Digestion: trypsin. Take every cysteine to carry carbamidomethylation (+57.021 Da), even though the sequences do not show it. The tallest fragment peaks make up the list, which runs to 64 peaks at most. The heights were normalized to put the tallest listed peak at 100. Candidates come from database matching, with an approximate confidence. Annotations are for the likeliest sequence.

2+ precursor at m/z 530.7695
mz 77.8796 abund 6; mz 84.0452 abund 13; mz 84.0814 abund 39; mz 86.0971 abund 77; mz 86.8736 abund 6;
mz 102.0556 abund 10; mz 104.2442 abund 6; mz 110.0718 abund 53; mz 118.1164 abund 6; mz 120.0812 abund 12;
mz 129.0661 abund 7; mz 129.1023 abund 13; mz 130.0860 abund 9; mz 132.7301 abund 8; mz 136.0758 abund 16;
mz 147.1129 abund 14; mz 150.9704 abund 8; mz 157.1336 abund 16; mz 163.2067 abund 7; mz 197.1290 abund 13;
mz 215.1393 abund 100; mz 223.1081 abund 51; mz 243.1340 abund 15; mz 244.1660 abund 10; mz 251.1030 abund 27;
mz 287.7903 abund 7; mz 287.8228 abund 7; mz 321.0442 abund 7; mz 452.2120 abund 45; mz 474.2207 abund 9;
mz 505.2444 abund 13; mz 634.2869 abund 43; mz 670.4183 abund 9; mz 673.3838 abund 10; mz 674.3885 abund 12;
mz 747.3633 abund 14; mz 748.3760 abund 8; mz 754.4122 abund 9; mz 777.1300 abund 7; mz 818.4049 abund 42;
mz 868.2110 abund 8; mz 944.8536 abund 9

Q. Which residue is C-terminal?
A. Residue: lysine (K).

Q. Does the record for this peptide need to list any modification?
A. Yep: oxidation on M6.

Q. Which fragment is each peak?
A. 147.1129 [y(1) +K]; 244.1660 [y(2) +P]; 505.2444 [y(4) +M[Oxidation]N]; 634.2869 [y(5) +E]; 818.4049 [y(7) +AL]; 243.1340 [b(2) +EI]; 129.1023 [y(1)-H2O]; 130.0860 [y(1)-NH3]; 754.4122 [y(7)-CH4SO]; 102.0556 [a(1)]; 215.1393 [a(2)]; 84.0452 [imm E-H2O]; 84.0814 [imm K-NH3]; 86.0971 [imm L/I]

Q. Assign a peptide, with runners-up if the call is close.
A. {"EIALEM[Oxidation]NPK": "99%"}